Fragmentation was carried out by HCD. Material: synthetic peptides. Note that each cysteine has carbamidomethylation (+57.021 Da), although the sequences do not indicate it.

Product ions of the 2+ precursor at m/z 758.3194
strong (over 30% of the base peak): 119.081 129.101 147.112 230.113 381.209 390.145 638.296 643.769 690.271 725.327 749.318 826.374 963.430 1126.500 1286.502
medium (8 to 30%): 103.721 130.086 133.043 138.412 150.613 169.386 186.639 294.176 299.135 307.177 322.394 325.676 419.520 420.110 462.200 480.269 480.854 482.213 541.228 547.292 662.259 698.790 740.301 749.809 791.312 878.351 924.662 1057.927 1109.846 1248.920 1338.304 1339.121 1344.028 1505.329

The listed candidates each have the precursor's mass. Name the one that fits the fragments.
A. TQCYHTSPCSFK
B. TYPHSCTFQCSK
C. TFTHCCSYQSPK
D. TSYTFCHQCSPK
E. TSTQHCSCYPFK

A fits best. Number of matched b and y ions: 15 for A, 1 for B, 1 for C, 1 for D and 2 for E.

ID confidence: 99%
Assigned peaks: {"230.113": "b2", "638.296": "y5", "826.374": "y7", "963.430": "y8", "390.145": "b3", "749.318": "parent-H2O^2+", "643.769": "y10^2+", "725.327": "y6", "690.271": "b5", "1126.500": "y9", "129.101": "y1-H2O", "147.112": "y1", "381.209": "y3", "749.809": "parent-NH3^2+", "878.351": "b7", "133.043": "imm(C(cam))", "791.312": "b6", "698.790": "y11-H2O^2+", "294.176": "y2", "482.213": "y8^2+", "130.086": "y1-NH3"}